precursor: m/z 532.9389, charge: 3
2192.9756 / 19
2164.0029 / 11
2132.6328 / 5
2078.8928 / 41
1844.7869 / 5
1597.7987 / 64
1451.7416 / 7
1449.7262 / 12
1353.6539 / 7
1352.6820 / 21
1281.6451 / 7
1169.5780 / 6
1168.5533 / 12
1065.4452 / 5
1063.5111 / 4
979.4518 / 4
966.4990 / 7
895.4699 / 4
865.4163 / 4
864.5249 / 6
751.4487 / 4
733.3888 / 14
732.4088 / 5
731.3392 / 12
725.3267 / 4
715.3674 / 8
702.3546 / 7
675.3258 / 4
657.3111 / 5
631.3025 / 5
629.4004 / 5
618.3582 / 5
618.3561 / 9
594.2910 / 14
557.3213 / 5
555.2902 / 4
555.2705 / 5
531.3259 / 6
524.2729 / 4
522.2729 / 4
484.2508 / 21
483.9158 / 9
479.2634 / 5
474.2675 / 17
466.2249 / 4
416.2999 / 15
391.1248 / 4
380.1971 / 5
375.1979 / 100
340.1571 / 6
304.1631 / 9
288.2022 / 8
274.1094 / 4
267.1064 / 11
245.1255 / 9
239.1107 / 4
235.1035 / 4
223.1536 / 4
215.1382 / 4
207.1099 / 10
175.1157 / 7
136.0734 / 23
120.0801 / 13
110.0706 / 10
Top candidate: FPALSDAYNSDLRK, 99%
PTMs: none
Calculated monoisotopic mass: 1595.7944 Da
Share of listed intensity explained: 27%
Bonds covered: 10 of 13
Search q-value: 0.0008
Matched peaks: 416.2999 = y3, 531.3259 = y4, 618.3561 = y5, 732.4088 = y6, 895.4699 = y7, 966.4990 = y8, 1168.5533 = y10, 1281.6451 = y11, 1352.6820 = y12, 1449.7262 = y13, 483.9158 = y13(3+), 245.1255 = b2, 631.3025 = b6, 702.3546 = b7, 865.4163 = b8, 979.4518 = b9, 715.3674 = y6-17, 1063.5111 = y9-18, 120.0801 = F immonium, 136.0734 = Y immonium

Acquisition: The origin of the sample is Schistosoma haematobium. Sample details: strain: Egyptian strain. Enzyme: trypsin. Acquired on TripleTOF 5600.